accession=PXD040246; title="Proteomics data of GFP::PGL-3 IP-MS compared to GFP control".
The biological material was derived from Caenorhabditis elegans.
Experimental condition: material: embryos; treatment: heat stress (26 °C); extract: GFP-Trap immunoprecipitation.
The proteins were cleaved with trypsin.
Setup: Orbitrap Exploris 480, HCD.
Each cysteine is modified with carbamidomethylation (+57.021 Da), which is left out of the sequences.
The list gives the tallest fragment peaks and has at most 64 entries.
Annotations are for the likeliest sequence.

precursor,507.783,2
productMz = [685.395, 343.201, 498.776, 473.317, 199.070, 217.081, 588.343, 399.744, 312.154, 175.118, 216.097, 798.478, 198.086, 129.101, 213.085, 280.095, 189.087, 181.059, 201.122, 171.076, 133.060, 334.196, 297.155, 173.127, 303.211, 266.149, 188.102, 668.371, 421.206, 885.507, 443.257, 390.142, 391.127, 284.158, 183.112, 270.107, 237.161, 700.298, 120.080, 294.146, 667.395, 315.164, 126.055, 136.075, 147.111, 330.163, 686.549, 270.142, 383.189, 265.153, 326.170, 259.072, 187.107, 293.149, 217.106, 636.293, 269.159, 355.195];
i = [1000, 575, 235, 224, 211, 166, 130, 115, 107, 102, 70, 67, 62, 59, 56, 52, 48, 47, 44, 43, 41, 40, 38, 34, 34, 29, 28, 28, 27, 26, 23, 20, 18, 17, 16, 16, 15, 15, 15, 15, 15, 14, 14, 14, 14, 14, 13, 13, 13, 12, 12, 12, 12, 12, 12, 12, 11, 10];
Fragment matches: y6 (685.395), y6^2+ (343.201), p-H2O^2+ (498.776), y4 (473.317), b2-H2O (199.070), b2 (217.081), y5 (588.343), y7^2+ (399.744), b3-H2O (312.154), y1 (175.118), y7 (798.478), int. PD (213.085), a2 (189.087), int. SL (201.122), y6-H2O^2+ (334.196), int. SL-CO (173.127), y2 (303.211), y6-NH3 (668.371), y8 (885.507), y8^2+ (443.257), int. SL-H2O (183.112), int. PDG (270.107), y4^2+ (237.161), b3 (330.163), int. LPDG (383.189), int. LPD (326.170)
Peptide: ESLPDGIKR (confident, 99%)
PTMs: none
Monoisotopic mass: 1013.5506 Da
Intensity explained: 81%
From protein: Adenosylhomocysteinase (ahcy-1, P27604)
Residues: 199-207
Species: Caenorhabditis elegans
Precursor neutral mass: 1013.551 Da